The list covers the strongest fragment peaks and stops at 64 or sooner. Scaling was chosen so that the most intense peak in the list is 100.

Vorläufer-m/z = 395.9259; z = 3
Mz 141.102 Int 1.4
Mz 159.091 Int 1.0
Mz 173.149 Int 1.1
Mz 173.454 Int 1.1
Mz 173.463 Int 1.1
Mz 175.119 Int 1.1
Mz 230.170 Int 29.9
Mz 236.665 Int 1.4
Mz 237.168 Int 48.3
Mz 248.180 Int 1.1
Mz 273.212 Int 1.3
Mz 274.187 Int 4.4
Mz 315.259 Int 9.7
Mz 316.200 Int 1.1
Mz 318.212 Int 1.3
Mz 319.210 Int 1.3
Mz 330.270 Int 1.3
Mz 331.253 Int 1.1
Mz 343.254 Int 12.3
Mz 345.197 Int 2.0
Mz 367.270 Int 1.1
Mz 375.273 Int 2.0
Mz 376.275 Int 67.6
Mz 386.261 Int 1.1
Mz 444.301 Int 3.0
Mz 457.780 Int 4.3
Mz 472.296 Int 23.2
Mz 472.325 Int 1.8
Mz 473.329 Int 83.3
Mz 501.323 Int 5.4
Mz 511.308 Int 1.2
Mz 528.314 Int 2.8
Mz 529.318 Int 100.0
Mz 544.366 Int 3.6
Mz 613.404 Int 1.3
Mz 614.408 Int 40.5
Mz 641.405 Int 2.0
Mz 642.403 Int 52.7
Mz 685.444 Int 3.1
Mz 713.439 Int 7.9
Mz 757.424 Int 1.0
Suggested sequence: [+229.1629]-IEGLAPK[+229.1629]
Estimated confidence: almost certain
Monoisotopic mass: 1184.7535 Da
Precursor mass error: +2.0 ppm
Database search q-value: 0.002
Source protein: Mitochondrial import receptor subunit TOM5 homolog (TOMM5, Q8N4H5)
Location: 4-10
Taxon: Homo sapiens
Precursor neutral mass: 1184.756 Da
Residues the ladder does not order: none
Assignments:
230.170  cleaved tag
237.168  y2++
315.259  a1
343.254  b1
376.275  y1
444.301  a2
472.296  b2
473.329  y2
501.323  a3
511.308  b3-H2O
529.318  b3
544.366  y3
614.408  a4
642.403  b4
685.444  a5
713.439  b5

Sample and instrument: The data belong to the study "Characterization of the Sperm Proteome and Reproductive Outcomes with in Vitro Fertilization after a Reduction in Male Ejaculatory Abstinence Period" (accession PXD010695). The sample was obtained from Homo sapiens. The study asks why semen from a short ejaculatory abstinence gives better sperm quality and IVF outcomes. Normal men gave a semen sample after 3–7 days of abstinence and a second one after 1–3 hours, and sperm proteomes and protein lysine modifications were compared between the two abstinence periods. Conditions of this sample: material: sperm from semen; clinical group: normal. Enzyme: trypsin. Which instrument and fragmentation? Orbitrap Fusion and HCD.